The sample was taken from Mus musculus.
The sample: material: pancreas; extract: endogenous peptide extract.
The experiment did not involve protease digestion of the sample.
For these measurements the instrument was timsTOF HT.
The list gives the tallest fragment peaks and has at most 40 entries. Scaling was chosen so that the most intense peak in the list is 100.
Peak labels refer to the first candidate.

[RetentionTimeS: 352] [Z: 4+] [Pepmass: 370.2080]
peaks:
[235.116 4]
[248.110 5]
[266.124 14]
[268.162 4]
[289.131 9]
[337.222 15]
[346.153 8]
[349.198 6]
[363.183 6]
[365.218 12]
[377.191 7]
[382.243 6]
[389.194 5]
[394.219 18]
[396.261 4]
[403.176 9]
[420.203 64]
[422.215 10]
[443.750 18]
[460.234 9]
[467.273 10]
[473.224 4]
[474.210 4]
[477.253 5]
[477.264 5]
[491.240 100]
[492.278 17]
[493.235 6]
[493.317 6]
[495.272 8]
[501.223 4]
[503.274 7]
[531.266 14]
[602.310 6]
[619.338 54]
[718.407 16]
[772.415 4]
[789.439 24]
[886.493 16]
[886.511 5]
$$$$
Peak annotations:
* 491.240 = y5
* 420.203 = y4
* 619.338 = y6
* 789.439 = y8
* 394.219 = internal KAGH
* 443.750 = y9++
* 492.278 = y10++
* 718.407 = y7
* 886.493 = y9
* 266.124 = internal AGH
* 365.218 = internal PPAV
* 467.273 = a5
* 403.176 = y4-NH3
* 289.131 = y2-NH3
* 495.272 = b5
* 346.153 = y3-NH3
* 493.317 = internal PPAVK
* 363.183 = y3
* 602.310 = y6-NH3
* 389.194 = internal GHPP
* 477.253 = b5-H2O
* 396.261 = internal PAVK
* 474.210 = y5-NH3
* 772.415 = y8-NH3
Match: TKAGHPPAVKAGGMR
Conf.: 0.99
Mods: none
Chemical formula: C63H108N22O17S
Mass error: +3.1 ppm
Share of listed intensity explained: 80%
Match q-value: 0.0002
From protein: Death-associated protein 1 (Dap, Q91XC8)
Position in protein: 11-25
Precursor neutral mass: 1476.803 Da